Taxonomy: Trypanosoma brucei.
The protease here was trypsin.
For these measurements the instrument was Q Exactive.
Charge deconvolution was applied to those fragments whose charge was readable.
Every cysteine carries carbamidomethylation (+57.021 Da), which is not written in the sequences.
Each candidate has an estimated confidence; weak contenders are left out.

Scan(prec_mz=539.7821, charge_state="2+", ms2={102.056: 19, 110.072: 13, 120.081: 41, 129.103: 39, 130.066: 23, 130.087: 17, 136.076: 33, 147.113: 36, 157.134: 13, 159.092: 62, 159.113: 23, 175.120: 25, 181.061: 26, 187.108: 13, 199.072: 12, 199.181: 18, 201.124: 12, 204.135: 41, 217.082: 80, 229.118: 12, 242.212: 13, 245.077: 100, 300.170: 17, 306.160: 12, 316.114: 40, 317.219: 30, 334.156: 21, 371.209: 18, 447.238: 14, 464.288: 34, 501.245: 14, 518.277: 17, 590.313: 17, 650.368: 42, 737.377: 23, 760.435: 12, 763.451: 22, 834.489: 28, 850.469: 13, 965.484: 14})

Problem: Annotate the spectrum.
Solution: y1 (147.113), y2 (204.135), y3 (317.219), y4 (464.288), y5 (650.368), y6 (763.451), y7 (834.489), b2 (245.077), b3 (316.114), y1-H2O (129.103), y1-NH3 (130.087), y2-NH3 (187.108), a2 (217.082), internal-LW (300.170), internal-WF-CO (306.160), internal-WF (334.156), internal-ALW (371.209), internal-LWF (447.238), internal-ALWF (518.277), immonium E (102.056), immonium F (120.081), immonium W (159.092)

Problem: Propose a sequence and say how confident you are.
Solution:
1. DEALWFIGK [confident]

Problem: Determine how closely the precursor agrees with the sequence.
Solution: theoretical_mz=539.7820; error=+0.1 ppm.

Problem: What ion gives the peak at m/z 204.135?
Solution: You are looking at y2 at m/z 204.135, which corresponds to the last 2 residues (GK), charge 1+.